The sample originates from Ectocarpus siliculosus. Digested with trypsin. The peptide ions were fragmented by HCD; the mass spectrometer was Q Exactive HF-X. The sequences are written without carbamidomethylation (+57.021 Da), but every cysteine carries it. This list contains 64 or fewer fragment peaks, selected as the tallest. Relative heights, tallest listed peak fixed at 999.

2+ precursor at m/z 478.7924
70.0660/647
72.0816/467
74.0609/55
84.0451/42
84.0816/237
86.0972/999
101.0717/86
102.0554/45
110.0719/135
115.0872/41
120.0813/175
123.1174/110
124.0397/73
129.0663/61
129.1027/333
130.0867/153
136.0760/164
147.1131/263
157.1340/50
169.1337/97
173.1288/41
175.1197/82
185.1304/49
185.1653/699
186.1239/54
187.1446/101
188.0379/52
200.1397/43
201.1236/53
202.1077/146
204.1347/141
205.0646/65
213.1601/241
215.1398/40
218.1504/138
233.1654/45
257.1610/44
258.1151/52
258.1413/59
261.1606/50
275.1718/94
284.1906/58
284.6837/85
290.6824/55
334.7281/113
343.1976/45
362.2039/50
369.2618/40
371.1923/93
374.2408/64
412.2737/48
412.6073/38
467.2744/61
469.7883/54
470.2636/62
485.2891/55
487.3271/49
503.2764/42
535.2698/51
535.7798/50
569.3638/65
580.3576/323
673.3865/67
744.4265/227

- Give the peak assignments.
    147.11 y1 +K
  275.17 y2 +Q
  374.24 y3 +V
  487.33 y4 +I
  673.39 y6 +AD
  744.43 y7 +A
  213.16 b2 +VL
  470.26 b5 +AAD
  129.10 y1-H2O
  130.09 y1-NH3
  257.16 y2-H2O
  185.17 a2
  469.79 prec-H2O^2
  157.13 int LA-CO
  185.13 int LA
  371.19 int LAAD
  72.08 immonium V
  84.05 immonium Q-NH3
  84.08 immonium K-NH3
  86.10 immonium L/I
  101.07 immonium Q

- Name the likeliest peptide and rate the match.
  1. VLAADIVQK (99%)